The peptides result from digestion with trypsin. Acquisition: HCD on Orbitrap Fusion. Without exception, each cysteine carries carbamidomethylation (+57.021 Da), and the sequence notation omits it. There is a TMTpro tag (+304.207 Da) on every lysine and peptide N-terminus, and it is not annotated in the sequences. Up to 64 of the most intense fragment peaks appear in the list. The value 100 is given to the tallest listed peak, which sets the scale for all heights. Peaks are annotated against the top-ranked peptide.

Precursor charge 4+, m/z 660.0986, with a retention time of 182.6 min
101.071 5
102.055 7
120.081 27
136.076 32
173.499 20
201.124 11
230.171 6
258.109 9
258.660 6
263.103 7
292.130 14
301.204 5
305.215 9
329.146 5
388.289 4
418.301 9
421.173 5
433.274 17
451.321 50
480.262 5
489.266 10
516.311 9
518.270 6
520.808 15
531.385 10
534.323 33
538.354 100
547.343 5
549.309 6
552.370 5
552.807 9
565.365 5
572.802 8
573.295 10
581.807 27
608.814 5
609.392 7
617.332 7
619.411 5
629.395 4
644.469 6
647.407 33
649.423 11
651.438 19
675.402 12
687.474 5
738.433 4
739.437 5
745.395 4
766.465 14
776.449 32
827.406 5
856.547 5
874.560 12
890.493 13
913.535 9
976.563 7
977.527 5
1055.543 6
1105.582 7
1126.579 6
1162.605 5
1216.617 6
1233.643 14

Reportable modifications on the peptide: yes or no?
Modifications to report: none.

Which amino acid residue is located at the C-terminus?
Lysine, i.e. K.

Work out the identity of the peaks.
| m/z | ion |
|---|---|
| 451.32 | y1 +K |
| 538.35 | y2 +S |
| 651.44 | y3 +I |
| 766.47 | y4 +D |
| 913.54 | y5 +F |
| 433.27 | b1 +Q |
| 534.32 | b2 +T |
| 647.41 | b3 +I |
| 776.45 | b4 +E |
| 890.49 | b5 +N |
| 977.53 | b6 +S |
| 1105.58 | b7 +Q |
| 1162.61 | b8 +G |
| 1233.64 | b9 +A |
| 516.31 | b2-H2O |
| 629.40 | b3-H2O |
| 1216.62 | b9-NH3 |
| 619.41 | a3 |
| 201.12 | IS internal |
| 258.11 | QE internal |
| 263.10 | FD internal |
| 292.13 | YQ internal |
| 329.15 | QEA internal |
| 421.17 | YQE internal |
| 101.07 | imm. Q |
| 102.06 | imm. E |
| 120.08 | imm. F |
| 136.08 | imm. Y |
| 305.22 | cleaved tag |

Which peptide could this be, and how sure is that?
QTIENSQGAYQEAFDISK
Confidence: high, 99%
Other candidates: none close

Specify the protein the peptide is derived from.
14-3-3 protein theta (Ywhaq, P68254), residues 140 to 157.

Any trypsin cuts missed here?
No.